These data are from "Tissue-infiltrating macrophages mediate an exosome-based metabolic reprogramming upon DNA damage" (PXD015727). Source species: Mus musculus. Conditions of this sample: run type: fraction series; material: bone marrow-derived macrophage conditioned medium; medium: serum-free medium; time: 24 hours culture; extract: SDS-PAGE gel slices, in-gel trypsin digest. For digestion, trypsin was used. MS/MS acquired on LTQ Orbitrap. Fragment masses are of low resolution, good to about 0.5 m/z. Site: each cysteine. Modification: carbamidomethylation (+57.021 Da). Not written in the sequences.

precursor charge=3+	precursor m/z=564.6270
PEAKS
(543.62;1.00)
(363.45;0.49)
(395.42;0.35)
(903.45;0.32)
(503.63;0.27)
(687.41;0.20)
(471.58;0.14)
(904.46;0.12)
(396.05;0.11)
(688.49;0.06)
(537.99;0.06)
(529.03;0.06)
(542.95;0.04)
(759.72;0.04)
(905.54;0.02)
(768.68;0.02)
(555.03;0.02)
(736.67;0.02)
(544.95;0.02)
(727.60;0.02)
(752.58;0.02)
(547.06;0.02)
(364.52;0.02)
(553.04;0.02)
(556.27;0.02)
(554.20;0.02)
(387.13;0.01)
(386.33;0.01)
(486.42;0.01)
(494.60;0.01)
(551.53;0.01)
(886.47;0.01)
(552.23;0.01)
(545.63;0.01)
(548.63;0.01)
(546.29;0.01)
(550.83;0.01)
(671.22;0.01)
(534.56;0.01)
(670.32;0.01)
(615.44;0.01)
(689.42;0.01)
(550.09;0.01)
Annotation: 395.42 (y6++), 503.63 (y8++ +TD), 768.68 (y12++), 687.41 (b5), 903.45 (b7 +TD), 688.49 (b5 isotope)
Ranked matches:
1. RWTQDTDM[Oxidation]RVVLR	high
Mods: oxidation on M8
Elemental formula: C71H118N24O22S
Precursor mass error: +1.1 ppm
Share of listed intensity explained: 33%
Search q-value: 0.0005
Source protein: Beta-glucuronidase (Gusb, P12265)
Taxon: Mus musculus
Precursor neutral mass: 1690.859 Da
Residues whose order the peaks leave open: W2-D5, T6-D7, M8-R13